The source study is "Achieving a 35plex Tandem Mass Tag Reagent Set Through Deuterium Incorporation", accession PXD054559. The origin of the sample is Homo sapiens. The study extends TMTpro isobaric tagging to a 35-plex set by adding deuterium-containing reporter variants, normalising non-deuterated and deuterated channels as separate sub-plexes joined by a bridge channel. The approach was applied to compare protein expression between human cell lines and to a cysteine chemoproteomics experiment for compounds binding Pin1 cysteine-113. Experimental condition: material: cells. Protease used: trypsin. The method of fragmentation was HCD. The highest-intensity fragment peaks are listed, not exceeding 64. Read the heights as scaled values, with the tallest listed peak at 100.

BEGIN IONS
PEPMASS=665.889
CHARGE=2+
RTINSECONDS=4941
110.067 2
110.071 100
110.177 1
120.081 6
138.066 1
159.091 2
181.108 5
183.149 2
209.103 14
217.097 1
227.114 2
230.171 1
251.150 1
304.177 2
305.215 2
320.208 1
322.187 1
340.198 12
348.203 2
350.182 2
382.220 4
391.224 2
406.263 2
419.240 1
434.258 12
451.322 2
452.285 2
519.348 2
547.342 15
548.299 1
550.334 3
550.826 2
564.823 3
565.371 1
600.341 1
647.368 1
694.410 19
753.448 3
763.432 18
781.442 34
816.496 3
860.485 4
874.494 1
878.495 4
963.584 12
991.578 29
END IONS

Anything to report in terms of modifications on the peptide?
Yes, the peptide carries a TMTpro tag on the N-terminus.

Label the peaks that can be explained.
y3 +HAL at 340.198, y5 +PL at 550.334, b1 +(tmtpro)-E at 434.258, b2 +L at 547.342, b3 +F at 694.410, b4 +S at 781.442, b5 +P at 878.495, b6 +L at 991.578, b7^2 +H at 564.823, b8^2 +A at 600.341, y3-H2O at 322.187, b4-H2O at 763.432, b5-H2O at 860.485, a1 at 406.263, a2 at 519.348, a4 at 753.448, a6 at 963.584, internal-HA-CO at 181.108, internal-HA at 209.103, internal-LH at 251.150, internal-PLH at 348.203, internal-PLHA at 419.240, immonium H at 110.071, immonium F at 120.081, whole tag at 305.215

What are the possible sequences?
(tmtpro)-ELFSPLHAL
Match probability: 99%

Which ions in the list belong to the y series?
y3 and y5.

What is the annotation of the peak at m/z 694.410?
That peak, m/z 694.410, is b3: the first 3 residues (ELF), charge 1+.